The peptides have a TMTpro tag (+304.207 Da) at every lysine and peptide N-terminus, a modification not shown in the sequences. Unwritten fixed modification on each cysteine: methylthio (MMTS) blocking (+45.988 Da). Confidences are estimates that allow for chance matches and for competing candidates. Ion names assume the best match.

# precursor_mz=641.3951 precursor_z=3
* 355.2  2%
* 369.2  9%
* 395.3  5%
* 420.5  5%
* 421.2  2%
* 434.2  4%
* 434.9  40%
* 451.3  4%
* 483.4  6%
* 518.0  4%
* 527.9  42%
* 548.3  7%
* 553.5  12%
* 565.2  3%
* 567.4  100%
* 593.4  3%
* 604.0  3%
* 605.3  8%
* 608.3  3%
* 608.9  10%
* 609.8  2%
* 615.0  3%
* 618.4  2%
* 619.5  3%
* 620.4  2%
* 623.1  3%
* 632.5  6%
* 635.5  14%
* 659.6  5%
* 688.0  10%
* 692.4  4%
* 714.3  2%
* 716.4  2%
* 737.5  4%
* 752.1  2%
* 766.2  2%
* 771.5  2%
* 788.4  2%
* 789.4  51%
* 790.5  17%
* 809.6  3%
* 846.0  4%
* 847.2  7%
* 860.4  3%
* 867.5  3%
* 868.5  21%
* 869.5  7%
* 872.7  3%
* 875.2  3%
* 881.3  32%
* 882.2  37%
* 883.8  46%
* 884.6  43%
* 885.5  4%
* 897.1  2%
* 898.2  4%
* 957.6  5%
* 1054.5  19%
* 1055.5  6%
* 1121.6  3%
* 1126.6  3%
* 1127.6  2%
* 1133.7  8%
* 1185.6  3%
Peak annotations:
| m/z | ion |
|---|---|
| 451.3 | y1 |
| 548.3 | y2 |
| 605.3 | y3 |
| 692.4 | y4 |
| 789.4 | y5 |
| 395.3 | y5(2+) |
| 957.6 | y7 |
| 1054.5 | y8 |
| 527.9 | y8(2+) |
| 1185.6 | y9 |
| 593.4 | y9(2+) |
| 737.5 | b1 |
| 369.2 | b1(2+) |
| 868.5 | b2 |
| 434.9 | b2(2+) |
| 1133.7 | b5 |
| 567.4 | b5(2+) |
| 688.0 | b8(2+) |
| 434.2 | y1-NH3 |
| 635.5 | precursor-H2O(3+) |
| 790.5 | y5 iso1 |
| 869.5 | b2 iso1 |
| 1055.5 | y8 iso1 |
Leading candidate: KMPPAPSGPK
Probability correct: 0.99
Elemental formula: C69[13C]21H151N15[15N]6O21S; Precursor error: -0.3 ppm; Share of listed intensity explained: 57%; Bond coverage: 8 of 9; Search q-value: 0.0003; Source protein: Protein piccolo (PCLO, Q9Y6V0); Species: Homo sapiens; Residues whose order the peaks leave open: P4-A5

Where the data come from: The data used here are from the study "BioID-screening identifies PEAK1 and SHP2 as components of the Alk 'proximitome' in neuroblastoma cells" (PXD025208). Sample organism: Homo sapiens. Conditions of this sample: strain: neuroblastoma cell line expressing inducible ALK-BirA*; material: cells; extract: streptavidin pull-down of biotinylated proteins. The protein sample was treated with trypsin for digestion. Spectra from Orbitrap Fusion Lumos, fragmentation method CID. MS2 resolution: low (0.5 m/z tolerance).